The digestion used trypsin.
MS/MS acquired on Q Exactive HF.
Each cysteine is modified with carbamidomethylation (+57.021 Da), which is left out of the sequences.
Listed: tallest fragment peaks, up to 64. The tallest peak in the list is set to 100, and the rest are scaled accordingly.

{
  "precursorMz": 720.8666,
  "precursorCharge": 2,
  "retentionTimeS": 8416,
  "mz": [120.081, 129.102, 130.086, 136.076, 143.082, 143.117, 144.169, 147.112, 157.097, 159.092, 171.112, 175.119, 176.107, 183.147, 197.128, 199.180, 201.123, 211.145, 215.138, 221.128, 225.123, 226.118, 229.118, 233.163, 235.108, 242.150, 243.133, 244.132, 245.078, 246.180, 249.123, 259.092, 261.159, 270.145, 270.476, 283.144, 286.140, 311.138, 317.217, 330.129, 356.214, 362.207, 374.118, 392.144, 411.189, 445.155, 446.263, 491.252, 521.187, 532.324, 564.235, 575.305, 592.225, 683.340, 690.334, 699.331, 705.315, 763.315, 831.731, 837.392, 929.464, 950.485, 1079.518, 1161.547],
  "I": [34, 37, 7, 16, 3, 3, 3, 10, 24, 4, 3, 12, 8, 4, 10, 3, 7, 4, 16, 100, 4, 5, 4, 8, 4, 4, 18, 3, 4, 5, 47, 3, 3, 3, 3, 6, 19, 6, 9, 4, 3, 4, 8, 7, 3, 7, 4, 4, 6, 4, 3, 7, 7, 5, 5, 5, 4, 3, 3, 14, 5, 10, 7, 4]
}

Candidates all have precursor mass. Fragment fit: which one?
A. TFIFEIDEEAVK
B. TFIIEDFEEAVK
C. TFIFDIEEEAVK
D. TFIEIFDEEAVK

TFIEIFDEEAVK, option D. Matches (b and y ions) = 9 for A, 9 for B, 8 for C and 12 for D.

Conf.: high, 99%
Marked peaks: imm F (120.081); y_1-H2O (129.102); y_1-NH3 (130.086); int AV-CO (143.117); y_1 (147.112); int AV (171.112); int IE-CO (215.138); a_2 (221.128); int IE-H2O (225.123); int FI-CO (233.163); int IE (243.133); int DE (245.078); y_2 (246.180); b_2 (249.123); int EE (259.092); int FI (261.159); y_3 (317.217); int EEA (330.129); b_3 (362.207); int DEE (374.118); int FDE (392.144); int DEEA (445.155); y_4 (446.263); b_4 (491.252); int FDEE (521.187); y_5 (575.305); y_6 (690.334); y_7 (837.392); y_8 (950.485); y_9 (1079.518)